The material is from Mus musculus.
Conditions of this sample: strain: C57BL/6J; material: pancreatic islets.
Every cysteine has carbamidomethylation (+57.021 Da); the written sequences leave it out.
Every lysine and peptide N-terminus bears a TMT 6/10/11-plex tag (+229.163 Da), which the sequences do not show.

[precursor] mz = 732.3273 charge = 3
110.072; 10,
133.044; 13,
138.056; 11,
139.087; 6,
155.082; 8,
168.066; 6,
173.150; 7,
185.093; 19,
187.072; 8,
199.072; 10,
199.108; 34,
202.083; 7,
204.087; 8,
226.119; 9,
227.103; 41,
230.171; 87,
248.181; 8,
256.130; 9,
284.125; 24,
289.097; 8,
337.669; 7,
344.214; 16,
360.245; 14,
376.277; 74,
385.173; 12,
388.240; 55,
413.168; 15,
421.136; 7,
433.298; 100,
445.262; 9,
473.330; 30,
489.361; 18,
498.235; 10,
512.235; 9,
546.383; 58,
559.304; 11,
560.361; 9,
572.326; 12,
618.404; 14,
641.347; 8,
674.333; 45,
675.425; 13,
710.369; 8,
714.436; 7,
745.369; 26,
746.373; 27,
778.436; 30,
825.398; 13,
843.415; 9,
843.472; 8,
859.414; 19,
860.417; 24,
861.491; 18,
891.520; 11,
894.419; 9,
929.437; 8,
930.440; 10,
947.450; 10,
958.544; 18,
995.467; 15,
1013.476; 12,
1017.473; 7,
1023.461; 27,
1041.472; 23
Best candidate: GTPSS(+79.97)SDS(+79.97)EPEGELGK (weak, 55%); else GTPSSS(+79.97)DS(+79.97)EPEGELGK (very weak, 25%); else GTPSS(+79.97)S(+79.97)DSEPEGELGK (very weak, 10%)
Too few site-determining ions to place the modification firmly.
Species: Mus musculus | Observed mass: 2193.960 Da
Peak annotations for the leading candidate: y1 at 376.277, y2 at 433.298, y3 at 546.383, y4 at 675.425, y6 at 861.491, y7 at 958.544, b2 at 388.240, b4 at 572.326, y5-H2O at 714.436, y6-H2O at 843.472, b5-H3PO4 at 641.347, a2 at 360.245, internal PEG at 284.125, internal EPEG at 413.168, tag ion at 230.171